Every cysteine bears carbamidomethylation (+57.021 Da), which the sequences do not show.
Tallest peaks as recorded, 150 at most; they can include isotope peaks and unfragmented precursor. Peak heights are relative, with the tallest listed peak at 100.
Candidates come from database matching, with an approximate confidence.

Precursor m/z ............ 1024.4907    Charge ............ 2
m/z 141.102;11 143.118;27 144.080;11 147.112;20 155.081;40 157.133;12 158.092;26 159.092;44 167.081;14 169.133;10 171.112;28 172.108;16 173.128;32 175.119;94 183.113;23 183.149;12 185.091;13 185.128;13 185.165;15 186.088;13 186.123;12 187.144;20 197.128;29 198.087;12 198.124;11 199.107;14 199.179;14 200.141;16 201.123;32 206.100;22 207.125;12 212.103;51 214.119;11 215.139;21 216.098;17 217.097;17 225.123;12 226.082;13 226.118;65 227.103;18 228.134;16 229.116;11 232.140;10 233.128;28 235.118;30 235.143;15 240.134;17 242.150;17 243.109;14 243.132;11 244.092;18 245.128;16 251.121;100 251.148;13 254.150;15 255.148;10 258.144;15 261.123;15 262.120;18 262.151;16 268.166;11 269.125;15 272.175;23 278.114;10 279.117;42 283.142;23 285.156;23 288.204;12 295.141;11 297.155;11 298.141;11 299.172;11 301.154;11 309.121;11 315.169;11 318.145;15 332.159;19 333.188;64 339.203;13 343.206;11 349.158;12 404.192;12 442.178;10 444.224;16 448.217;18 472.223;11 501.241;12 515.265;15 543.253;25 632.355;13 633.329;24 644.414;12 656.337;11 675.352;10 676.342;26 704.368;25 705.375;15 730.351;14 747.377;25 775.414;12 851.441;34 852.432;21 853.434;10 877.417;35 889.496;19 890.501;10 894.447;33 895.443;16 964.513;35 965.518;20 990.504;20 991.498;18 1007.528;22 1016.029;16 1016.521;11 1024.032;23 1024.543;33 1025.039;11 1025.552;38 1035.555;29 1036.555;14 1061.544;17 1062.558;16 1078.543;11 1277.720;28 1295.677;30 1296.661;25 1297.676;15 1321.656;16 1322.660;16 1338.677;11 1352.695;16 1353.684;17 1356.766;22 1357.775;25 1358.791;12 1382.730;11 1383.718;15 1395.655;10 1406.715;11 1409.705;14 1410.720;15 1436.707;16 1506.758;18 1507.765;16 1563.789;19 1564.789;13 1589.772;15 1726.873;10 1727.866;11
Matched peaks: no assignments
Putative peptide: none found
Measured neutral mass: 2046.967 Da

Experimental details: Protein cleavage by trypsin. The fragments were produced by HCD.